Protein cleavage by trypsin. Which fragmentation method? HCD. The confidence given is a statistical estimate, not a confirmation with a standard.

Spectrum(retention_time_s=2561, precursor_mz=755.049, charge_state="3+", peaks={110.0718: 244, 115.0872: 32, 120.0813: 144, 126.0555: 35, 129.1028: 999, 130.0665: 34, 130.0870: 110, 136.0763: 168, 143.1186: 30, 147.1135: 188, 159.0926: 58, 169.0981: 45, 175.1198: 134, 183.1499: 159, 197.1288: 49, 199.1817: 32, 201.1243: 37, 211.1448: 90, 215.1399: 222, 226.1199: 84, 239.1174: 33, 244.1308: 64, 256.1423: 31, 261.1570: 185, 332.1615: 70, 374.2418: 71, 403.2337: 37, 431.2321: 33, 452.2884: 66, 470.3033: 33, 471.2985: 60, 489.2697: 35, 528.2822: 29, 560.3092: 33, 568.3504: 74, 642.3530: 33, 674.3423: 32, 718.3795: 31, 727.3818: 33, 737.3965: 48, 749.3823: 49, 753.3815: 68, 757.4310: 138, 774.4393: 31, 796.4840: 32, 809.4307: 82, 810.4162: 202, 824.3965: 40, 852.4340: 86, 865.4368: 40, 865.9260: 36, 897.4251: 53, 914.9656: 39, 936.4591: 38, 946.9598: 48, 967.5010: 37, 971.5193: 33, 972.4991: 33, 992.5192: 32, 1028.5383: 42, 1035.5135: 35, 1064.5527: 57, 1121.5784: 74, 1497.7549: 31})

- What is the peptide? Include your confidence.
  - EIKVDEYITHNM(ox)TLADINK, 0.99

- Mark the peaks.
  y1-18 at 129.1028 | imm H at 110.0718 | a2 at 215.1399 | y1 at 147.1135 | y2 at 261.1570 | imm Y at 136.0763 | y1-17 at 130.0870 | y3 at 374.2418 | b4-18 at 452.2884 | y2-17 at 244.1308 | y15^2+ at 897.4251 | precursor-17^3+ at 749.3823 | y16^2+ at 946.9598 | y16-64^2+ at 914.9656 | b16-18^2+ at 936.4591 | y4 at 489.2697 | y9 at 1035.5135 | b4 at 470.3033 | y5 at 560.3092 | b8-18 at 972.4991 | y9-64 at 971.5193 | y17^3+ at 674.3423 | y7 at 774.4393